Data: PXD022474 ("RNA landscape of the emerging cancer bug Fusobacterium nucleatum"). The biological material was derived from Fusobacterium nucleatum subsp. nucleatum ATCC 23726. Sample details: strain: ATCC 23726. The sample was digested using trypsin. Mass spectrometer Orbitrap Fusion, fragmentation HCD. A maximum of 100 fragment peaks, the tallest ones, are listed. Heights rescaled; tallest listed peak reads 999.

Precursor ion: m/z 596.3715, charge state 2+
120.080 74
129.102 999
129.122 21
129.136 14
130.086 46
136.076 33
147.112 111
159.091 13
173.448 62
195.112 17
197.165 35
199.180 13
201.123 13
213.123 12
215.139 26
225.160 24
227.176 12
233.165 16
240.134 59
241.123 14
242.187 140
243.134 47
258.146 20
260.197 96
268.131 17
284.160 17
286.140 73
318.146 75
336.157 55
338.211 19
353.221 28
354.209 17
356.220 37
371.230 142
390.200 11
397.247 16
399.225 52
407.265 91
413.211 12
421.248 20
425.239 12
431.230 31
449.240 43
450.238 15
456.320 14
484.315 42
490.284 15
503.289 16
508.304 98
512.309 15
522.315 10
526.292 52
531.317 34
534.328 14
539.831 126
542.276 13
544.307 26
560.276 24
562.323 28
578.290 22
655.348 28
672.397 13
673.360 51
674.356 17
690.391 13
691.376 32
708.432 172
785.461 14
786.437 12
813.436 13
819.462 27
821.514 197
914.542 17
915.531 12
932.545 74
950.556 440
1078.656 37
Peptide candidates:
- IKEIISTFLK - 99%
Mods: none
Elemental formula: C57H98N12O15
Calculated monoisotopic mass: 1190.7275 Da
Error: +0.8 ppm
Matched intensity: 75%
Neutral mass: 1190.728 Da
Order not fixed by the main ion series: I5-T7
Peak labels: 120.080 is imm. F; 129.102 is y1-H2O; 130.086 is y1-NH3; 147.112 is y1; 199.180 is internal II-CO; 201.123 is internal IS; 215.139 is internal EI-CO; 225.160 is b2-NH3; 227.176 is internal II; 240.134 is internal KE-H2O; 242.187 is b2; 243.134 is internal EI; 258.146 is internal KE; 260.197 is y2; 318.146 is internal STF-H2O; 336.157 is internal STF; 353.221 is b3-H2O; 356.220 is internal EII; 371.230 is b3; 407.265 is y3; 449.240 is internal ISTF; 456.320 is a4; 484.315 is b4; 531.317 is y9-NH3(2+); 539.831 is y9(2+); 708.432 is y6; 821.514 is y7; 914.542 is b8-H2O; 915.531 is b8-NH3; 932.545 is b8; 950.556 is y8; 1078.656 is y9